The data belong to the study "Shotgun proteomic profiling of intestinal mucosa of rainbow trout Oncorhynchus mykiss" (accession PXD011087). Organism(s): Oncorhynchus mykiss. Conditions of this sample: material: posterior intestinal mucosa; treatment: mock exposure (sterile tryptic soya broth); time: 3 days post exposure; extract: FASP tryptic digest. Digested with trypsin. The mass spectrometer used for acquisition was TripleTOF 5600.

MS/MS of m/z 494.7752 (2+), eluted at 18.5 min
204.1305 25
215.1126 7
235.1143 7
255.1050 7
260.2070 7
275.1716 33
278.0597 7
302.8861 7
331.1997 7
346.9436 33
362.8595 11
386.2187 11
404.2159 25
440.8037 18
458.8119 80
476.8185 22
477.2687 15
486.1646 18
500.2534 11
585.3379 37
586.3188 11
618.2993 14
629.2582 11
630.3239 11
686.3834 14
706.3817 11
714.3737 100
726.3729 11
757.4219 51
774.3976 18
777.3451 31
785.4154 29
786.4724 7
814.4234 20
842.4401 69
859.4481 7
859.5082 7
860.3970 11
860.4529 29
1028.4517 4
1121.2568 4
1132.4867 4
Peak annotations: y2 204.1305; y3 275.1716; y4 404.2159; y6 618.2993; y7 774.3976; b5 585.3379; b6 714.3737; b7 785.4154; b8 842.4401; a6 686.3834; a7 757.4219
Best match: TIRVDEAGK, 99%
PTMs: none; Molecular formula: C41H73N13O15; Mass error: +0.9 ppm; Bond coverage: 6 of 8; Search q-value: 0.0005; Measured neutral mass: 987.536 Da